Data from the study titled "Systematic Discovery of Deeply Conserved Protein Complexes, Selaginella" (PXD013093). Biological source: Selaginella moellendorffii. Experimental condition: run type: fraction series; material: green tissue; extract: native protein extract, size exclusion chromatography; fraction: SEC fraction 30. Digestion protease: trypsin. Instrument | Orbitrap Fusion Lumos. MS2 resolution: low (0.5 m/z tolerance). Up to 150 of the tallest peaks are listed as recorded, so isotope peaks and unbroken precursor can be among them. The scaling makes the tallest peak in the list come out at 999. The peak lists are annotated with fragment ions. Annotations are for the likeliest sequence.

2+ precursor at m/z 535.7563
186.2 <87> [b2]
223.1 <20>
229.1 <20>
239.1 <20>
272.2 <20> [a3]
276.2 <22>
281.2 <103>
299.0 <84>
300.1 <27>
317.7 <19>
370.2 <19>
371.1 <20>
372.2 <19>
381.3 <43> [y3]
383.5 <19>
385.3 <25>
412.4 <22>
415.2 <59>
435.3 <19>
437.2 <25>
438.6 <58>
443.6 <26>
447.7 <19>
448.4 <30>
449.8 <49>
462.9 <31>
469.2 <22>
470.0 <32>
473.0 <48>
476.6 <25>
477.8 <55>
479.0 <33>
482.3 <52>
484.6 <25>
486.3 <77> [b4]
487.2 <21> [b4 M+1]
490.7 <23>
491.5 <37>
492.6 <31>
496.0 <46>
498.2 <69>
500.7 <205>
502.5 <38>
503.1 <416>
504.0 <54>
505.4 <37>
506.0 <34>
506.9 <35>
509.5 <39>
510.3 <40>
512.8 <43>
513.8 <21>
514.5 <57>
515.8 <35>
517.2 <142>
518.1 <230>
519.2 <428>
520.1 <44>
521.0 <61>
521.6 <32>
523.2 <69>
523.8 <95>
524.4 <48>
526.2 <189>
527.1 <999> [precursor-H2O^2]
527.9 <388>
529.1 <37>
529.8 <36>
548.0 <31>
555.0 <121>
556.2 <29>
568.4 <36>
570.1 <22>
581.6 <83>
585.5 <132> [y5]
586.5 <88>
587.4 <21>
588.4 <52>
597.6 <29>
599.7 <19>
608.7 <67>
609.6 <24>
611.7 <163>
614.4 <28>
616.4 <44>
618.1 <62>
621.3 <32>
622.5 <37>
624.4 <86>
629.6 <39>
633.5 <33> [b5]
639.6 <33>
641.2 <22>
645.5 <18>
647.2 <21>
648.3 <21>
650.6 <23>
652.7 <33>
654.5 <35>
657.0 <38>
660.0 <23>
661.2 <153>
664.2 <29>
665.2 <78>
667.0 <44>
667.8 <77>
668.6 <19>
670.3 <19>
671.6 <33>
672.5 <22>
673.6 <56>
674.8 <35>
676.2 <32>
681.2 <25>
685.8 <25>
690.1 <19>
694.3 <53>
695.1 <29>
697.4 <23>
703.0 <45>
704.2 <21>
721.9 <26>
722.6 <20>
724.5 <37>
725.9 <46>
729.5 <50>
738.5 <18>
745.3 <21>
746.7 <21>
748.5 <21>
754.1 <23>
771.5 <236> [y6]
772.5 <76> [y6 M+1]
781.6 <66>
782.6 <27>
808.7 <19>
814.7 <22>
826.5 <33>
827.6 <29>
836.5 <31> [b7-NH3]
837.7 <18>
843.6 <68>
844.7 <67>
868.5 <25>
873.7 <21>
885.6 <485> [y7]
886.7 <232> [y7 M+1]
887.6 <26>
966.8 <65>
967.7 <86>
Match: NANWFGYAK
Confidence in the match: high, 98%
Could also be: nothing close
PTMs: none
Formula: C51H67N13O13
Monoisotopic mass: 1069.4981 Da
Error: -0.1 ppm
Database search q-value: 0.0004
Measured neutral mass: 1069.498 Da
Residues the ladder does not order: N1-A2, Y7-K9